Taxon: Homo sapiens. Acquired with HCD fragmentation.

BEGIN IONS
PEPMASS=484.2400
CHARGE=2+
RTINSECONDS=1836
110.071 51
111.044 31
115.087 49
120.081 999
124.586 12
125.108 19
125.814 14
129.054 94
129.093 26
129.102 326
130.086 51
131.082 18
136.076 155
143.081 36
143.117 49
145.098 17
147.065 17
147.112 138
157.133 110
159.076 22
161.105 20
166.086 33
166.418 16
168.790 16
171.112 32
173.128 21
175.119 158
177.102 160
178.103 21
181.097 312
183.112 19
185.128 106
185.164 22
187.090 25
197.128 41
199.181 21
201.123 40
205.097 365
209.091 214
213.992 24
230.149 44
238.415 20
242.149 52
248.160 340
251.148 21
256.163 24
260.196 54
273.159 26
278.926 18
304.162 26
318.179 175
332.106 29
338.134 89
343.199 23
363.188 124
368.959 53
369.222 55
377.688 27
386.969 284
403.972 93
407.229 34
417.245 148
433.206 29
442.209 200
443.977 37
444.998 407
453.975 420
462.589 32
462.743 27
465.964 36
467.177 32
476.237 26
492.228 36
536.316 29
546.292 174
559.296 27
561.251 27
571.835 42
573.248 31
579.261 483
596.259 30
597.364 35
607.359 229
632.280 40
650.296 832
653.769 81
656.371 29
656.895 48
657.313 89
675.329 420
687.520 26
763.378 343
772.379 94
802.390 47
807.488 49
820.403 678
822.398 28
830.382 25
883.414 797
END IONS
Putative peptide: FGLASEDTK
Probability: 99%
Could also be: -
Mods: none; Mass error: -0.4 ppm; Taxon: Homo sapiens; Observed mass: 966.465 Da
Fragment ions: 147.112 is y1; 248.160 is y2; 363.188 is y3; 492.228 is y4; 579.261 is y5; 650.296 is y6; 763.378 is y7; 820.403 is y8; 205.097 is b2; 318.179 is b3; 129.102 is y1-H2O; 130.086 is y1-NH3; 230.149 is y2-H2O; 561.251 is y5-H2O; 632.280 is y6-H2O; 802.390 is y8-H2O; 177.102 is a2; 131.082 is int(AS-CO); 143.117 is int(GL-CO); 157.133 is int(LA-CO); 159.076 is int(AS); 171.112 is int(GL); 185.128 is int(LA); 242.149 is int(GLA); 332.106 is int(SED); 120.081 is imm F; 178.103 is a2 isotope